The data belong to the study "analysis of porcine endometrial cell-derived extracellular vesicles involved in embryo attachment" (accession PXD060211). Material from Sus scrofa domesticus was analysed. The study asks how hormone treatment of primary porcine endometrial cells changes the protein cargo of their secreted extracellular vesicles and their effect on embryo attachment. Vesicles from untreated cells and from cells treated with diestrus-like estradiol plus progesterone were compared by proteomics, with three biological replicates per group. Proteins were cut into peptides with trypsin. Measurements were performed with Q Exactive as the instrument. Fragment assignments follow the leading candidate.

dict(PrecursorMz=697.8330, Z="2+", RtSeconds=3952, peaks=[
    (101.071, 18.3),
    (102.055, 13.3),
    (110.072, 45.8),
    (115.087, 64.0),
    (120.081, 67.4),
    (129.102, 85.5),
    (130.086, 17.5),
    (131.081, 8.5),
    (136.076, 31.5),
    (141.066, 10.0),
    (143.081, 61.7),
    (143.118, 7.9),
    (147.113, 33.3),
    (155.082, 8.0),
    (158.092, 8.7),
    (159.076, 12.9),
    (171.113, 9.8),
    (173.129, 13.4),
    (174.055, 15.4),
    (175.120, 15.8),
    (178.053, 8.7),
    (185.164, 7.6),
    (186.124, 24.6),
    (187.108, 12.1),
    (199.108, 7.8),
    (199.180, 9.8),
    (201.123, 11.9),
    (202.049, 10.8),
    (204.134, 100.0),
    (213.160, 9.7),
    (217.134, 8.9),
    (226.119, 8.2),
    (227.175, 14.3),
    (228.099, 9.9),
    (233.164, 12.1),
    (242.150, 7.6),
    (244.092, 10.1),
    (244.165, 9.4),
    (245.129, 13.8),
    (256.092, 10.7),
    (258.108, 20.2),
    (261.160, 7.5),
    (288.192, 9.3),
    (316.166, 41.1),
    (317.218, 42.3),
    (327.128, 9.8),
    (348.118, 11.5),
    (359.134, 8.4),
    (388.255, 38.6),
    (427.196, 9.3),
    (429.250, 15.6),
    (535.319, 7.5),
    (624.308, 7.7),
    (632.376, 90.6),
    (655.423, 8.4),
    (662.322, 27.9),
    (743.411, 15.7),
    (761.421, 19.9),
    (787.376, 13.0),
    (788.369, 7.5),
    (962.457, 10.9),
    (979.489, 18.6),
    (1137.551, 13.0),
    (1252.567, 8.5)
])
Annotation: y2 = 204.134, y6 = 632.376, y1-H2O = 129.102, imm(F) = 120.081, a2 = 115.087, b2 = 143.081, y3 = 317.218, internal PFA = 316.166, y4 = 388.255, y1 = 147.113, y2-H2O = 186.124, b3 = 258.108, y7 = 761.421, y8 = 979.489, y1-NH3 = 130.086, y7-H2O = 743.411, internal PFAL = 429.250, internal PF = 245.129, imm(E) = 102.055, y10 = 1137.551, internal GT = 159.076, y2-NH3 = 187.108, internal W[Dioxidation]E = 348.118, y8-NH3 = 962.457, internal ADG = 244.092, internal GT-H2O = 141.066, internal LG = 171.113, internal PF-CO = 217.134, internal GT-CO = 131.081, internal LG-CO = 143.118, internal ALG = 242.150, y5 = 535.319
Possible identities: {"AADGTW[Dioxidation]EPFALGK": 0.90}
Chemical formula: C63H91N15O21 | Monoisotopic mass: 1393.6514 Da | Precursor error: +0.0 ppm | Explained intensity: 69% | Bonds covered: 10 of 12 | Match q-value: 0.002 | Measured neutral mass: 1393.651 Da | Order not fixed by the main ion series: G4-T5